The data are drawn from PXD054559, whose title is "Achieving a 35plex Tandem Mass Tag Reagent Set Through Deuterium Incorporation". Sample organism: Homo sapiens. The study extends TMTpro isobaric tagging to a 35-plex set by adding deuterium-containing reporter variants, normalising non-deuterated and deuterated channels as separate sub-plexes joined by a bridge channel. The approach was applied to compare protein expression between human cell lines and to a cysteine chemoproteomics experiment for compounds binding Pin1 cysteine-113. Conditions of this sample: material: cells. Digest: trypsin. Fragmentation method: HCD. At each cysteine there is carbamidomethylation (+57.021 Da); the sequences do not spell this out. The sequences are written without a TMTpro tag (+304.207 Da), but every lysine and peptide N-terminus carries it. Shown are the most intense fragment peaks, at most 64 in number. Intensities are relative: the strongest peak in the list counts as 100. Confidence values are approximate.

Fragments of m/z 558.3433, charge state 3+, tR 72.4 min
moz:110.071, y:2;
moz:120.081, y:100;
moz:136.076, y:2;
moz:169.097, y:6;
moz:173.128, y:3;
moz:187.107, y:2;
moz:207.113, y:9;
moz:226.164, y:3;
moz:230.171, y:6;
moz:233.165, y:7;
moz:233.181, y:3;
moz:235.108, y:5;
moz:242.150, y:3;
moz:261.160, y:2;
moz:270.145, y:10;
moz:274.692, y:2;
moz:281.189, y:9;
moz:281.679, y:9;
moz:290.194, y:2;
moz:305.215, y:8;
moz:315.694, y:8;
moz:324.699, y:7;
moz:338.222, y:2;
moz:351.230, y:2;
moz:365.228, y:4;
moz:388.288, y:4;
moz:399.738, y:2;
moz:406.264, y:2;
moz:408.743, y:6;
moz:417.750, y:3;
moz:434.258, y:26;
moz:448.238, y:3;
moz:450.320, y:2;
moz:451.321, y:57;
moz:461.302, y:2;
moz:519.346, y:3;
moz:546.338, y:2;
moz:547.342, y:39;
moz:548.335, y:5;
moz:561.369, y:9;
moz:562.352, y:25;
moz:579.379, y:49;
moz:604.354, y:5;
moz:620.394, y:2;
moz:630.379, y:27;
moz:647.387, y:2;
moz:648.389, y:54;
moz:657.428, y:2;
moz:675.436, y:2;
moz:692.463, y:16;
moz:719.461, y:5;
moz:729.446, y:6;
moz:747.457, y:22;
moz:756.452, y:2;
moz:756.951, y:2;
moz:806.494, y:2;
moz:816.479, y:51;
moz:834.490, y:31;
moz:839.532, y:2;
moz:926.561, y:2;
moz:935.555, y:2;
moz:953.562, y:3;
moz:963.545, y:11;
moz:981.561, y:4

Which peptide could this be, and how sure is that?
1. EITVSFLQK (99%)

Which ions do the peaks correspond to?
imm. F: 120.08
y1: 451.32
b3: 648.39
b5-H2O: 816.48
y2: 579.38
b2: 547.34
b5: 834.49
b3-H2O: 630.38
b1: 434.26
y2-NH3: 562.35
b4: 747.46
y3: 692.46
b6-H2O: 963.55
y2-H2O: 561.37
int(SF-CO): 207.11
y2-NH3++: 281.68
tag ion: 305.22
int(FL-CO): 233.17
b4-H2O: 729.45
int(VS-H2O): 169.10
a4: 719.46
int(SF): 235.11
b6: 981.56
a2: 519.35
a6: 953.56
y1++: 226.16
int(LQ): 242.15
y4: 839.53
a5: 806.49
y5: 926.56
int(VS): 187.11
y2++: 290.19
y3-NH3++: 338.22
a1: 406.26
int(FL): 261.16
y3-NH3: 675.44

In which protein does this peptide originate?
Hyaluronan mediated motility receptor (HMMR, O75330), residues 528 to 536.

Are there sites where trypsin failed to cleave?
Missed cleavages: none.